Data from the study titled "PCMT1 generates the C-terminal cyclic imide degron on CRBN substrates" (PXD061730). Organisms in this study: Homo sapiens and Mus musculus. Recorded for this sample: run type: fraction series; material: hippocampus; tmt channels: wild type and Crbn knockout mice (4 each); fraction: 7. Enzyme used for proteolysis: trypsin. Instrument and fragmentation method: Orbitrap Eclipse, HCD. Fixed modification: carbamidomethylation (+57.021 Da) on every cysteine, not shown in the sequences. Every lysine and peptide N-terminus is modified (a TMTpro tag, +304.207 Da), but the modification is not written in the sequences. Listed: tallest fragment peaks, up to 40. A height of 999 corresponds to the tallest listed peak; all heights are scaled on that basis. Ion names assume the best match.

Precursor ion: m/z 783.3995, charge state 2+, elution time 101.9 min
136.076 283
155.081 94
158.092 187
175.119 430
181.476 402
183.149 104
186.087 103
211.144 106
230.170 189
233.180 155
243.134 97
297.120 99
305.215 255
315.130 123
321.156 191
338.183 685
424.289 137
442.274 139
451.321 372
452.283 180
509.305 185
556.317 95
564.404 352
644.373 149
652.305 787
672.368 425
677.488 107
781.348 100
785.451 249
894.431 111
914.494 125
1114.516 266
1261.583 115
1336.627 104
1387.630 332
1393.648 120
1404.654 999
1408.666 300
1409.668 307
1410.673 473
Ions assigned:
ion	m/z
y1 +R	175.12
y2 +Y	338.18
y5 +GQE	652.31
y6 +E	781.35
y7 +L	894.43
y9 +GY	1114.52
b1 +F	452.28
b2 +G	509.31
b3 +Y	672.37
b4 +L	785.45
b5 +E	914.49
y1-NH3	158.09
y2-NH3	321.16
a1	424.29
a3	644.37
internal-GQ	186.09
internal-LE	243.13
internal-EGQ-H2O	297.12
internal-EGQ	315.13
imm. Y	136.08
intact tag	305.22
Sequence: FGYLEGQEYR
Match confidence: 99%
Mass error: -0.1 ppm
Share of listed intensity explained: 52%
Backbone bonds with an ion: 7 of 9
Measured neutral mass: 1564.784 Da
Order taken from the database: G6-E8